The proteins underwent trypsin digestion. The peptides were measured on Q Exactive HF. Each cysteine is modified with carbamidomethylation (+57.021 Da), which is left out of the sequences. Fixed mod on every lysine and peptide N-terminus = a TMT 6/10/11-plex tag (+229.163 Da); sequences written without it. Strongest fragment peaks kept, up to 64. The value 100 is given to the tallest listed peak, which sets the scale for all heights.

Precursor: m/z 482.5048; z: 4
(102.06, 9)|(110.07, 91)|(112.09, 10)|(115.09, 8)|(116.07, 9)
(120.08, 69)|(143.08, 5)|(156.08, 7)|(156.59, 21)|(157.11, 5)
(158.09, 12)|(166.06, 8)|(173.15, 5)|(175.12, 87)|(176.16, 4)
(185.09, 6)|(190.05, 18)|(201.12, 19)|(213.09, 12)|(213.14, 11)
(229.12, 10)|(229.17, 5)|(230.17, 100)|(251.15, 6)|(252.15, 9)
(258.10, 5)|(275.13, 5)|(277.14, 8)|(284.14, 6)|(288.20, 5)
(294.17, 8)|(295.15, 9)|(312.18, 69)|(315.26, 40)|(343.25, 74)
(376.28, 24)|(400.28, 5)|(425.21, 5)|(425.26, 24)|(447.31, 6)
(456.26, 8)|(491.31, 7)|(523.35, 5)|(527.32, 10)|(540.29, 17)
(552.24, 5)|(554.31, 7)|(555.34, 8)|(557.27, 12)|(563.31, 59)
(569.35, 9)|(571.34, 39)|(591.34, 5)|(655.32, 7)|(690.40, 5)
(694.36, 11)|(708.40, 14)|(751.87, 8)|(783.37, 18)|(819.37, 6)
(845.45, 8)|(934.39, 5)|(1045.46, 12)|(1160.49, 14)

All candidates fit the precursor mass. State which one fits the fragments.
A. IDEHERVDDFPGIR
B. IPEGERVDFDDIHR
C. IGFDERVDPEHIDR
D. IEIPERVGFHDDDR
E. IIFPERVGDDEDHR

Select B (IPEGERVDFDDIHR). How many b and y ions does each candidate match? 3 for A, 13 for B, 5 for C, 2 for D and 4 for E.

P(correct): 0.99
Labelled peaks: y1+ = 175.12; y2+ = 312.18; y2++ = 156.59; y3+ = 425.26; y3++ = 213.14; y4+ = 540.29; y5+ = 655.32; b1+ = 343.25; b3+ = 569.35; b6++ = 456.26; b8++ = 563.31; b10++ = 694.36; b11++ = 751.87; y1-H2O+ = 157.11; y1-NH3+ = 158.09; y2-H2O+ = 294.17; y2-NH3+ = 295.15; b8-H2O++ = 554.31; a1+ = 315.26; internal DI-CO = 201.12; internal DI = 229.12; internal IH = 251.15; imm(E) = 102.06; imm(H) = 110.07; imm(R-NH3) = 112.09; imm(F) = 120.08; tag ion = 230.17